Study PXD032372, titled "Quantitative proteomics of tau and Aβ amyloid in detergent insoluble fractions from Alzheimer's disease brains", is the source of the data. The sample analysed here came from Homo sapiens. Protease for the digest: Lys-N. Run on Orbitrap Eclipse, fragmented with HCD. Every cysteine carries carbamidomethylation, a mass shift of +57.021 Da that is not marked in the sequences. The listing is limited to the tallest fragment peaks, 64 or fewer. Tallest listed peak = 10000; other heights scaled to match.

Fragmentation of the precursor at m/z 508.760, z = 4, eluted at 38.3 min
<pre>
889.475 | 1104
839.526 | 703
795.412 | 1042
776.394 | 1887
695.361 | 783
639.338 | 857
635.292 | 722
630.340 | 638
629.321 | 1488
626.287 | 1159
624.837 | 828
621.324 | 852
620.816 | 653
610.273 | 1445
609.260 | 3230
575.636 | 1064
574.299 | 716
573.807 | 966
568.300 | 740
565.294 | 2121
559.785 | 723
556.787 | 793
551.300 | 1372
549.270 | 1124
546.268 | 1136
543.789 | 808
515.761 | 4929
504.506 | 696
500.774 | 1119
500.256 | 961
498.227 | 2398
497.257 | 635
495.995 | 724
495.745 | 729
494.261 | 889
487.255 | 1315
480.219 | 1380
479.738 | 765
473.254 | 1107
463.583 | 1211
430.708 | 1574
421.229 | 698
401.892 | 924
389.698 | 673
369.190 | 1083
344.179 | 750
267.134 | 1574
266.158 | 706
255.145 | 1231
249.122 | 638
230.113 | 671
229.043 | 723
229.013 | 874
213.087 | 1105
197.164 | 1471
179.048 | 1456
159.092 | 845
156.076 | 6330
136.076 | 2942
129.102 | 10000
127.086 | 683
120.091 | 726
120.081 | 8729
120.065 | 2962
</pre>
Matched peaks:
| m/z | ion |
|---|---|
| 156.076 | y1 +H |
| 255.145 | y2 +V |
| 369.190 | y3 +N |
| 498.227 | y4 +E |
| 626.287 | y5 +Q |
| 795.412 | b6 |
| 568.300 | b9 2+ +KPD |
| 624.837 | b10 2+ +L |
| 480.219 | y4-H2O |
| 609.260 | y5-NH3 |
| 389.698 | b6-NH3 2+ |
| 559.785 | b9-NH3 2+ |
| 695.361 | b12-NH3 2+ |
| 504.506 | precursor-NH3 4+ |
| 344.179 | int(IET) |
| 159.092 | Imm-W |
Candidate: KIETWHKPDLGTQENVH, probability 0.99
Modifications: none
Molecular formula: C90H138N26O28
Theoretical neutral mass: 2031.0174 Da
Backbone bonds with an ion: 8 of 16
Organism: Homo sapiens
Observed mass: 2031.011 Da
Residues the ladder does not order: K1-H6, K7-D9, G11-T12